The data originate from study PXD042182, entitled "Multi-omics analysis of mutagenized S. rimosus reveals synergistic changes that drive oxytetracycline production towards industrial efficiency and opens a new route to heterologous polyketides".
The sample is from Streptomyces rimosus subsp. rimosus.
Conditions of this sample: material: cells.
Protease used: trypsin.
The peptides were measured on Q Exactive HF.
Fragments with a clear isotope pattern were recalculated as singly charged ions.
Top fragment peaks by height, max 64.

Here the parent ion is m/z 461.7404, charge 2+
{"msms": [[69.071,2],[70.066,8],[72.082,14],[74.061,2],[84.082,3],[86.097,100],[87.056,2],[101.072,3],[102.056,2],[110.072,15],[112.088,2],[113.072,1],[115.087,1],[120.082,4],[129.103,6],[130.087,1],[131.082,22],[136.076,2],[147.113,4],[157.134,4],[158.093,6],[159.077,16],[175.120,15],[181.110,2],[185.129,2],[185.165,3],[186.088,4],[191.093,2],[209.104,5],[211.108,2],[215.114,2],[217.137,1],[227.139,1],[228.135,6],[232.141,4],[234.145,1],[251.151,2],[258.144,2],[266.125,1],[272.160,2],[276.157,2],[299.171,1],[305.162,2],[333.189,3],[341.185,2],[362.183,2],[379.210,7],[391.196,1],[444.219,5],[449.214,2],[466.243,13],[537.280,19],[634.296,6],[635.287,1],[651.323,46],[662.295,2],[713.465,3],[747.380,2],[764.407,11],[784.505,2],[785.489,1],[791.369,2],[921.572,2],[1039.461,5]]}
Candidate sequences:
1. SAINASGFR | confident
Calculated mass: 921.4668 Da; Error: -0.6 ppm; Backbone bonds with an ion: 6 of 8; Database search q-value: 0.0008; Protein: Cold shock-like protein 7.0 (SRIMR7_21850, A0ABY3Z5G4); Species: Streptomyces rimosus; Observed mass: 921.466 Da; Specificity: one end was not made by the enzyme; Residues whose order the peaks leave open: S1-A2, G7-F8
Peaks accounted for: 175.120 y1 | 379.210 y3 | 466.243 y4 | 537.280 y5 | 651.323 y6 | 764.407 y7 | 159.077 b2 | 272.160 b3 | 158.093 y1-17 | 305.162 y2-17 | 362.183 y3-17 | 449.214 y4-17 | 634.296 y6-17 | 747.380 y7-17 | 131.082 a2 | 157.134 internal-AI-28 | 185.129 internal-AI | 186.088 internal-NA | 228.135 internal-IN | 299.171 internal-AIN | 86.097 immonium L/I | 87.056 immonium N | 112.088 immonium R-17 | 120.082 immonium F